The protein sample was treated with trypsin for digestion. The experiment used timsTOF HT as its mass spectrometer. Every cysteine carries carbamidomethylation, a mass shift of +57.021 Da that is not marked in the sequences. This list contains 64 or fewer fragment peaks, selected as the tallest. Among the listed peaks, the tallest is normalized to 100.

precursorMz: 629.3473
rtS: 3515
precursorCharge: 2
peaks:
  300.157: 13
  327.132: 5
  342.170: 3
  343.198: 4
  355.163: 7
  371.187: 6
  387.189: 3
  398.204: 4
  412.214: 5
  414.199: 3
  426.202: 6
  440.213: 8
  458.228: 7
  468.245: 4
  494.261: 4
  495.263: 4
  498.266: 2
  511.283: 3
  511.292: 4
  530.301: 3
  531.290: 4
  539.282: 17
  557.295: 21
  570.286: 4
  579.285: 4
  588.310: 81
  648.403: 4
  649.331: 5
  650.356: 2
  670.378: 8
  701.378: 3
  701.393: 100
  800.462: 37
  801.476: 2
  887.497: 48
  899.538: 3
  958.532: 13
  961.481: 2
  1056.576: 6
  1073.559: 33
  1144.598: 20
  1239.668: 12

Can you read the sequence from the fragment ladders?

The precursor ion (m/z 629.3473, charge 2+) has a neutral mass of 1256.680 Da.

In the y series, reading runs from the C-terminus and begins at water plus a proton (19.018):
y? 531.290: +512.272 = a gap, not read here
y? 588.310: +57.020 = G
y? 701.393: +113.083 = L/I
y? 800.462: +99.069 = V
y? 887.497: +87.035 = S
y? 958.532: +71.035 = A
y? 1073.559: +115.027 = D
y? 1144.598: +71.039 = A
Last y -> MH+ (whole peptide): 113.09 = L/I

The b series is read from the N-terminus and starts from a proton (1.007):
b? 300.157: +299.150 = possibly L/I + W (order not shown)
b? 458.228: +158.071 = possibly A + S, or G + T (order not shown)
b? 557.295: +99.067 = V
b? 670.378: +113.083 = L/I

The steps fix LADASVLG[gap 512.272], where a mass stands for residues that they leave open. Mass does not tell L from I, so L stands for either.

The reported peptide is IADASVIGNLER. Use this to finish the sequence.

512.272: NLER, 512.271 by calculation
Calculated mass 1256.672 Da; observed 1256.680 Da.

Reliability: 99%
Peaks accounted for:
ion	m/z
b3	300.157
internal GNLE	414.199
b5-H2O	440.213
b5	458.228
y4	531.290
b6-H2O	539.282
b6	557.295
y5	588.310
b7	670.378
y6	701.393
y7	800.462
y8	887.497
y9	958.532
y10	1073.559
y11	1144.598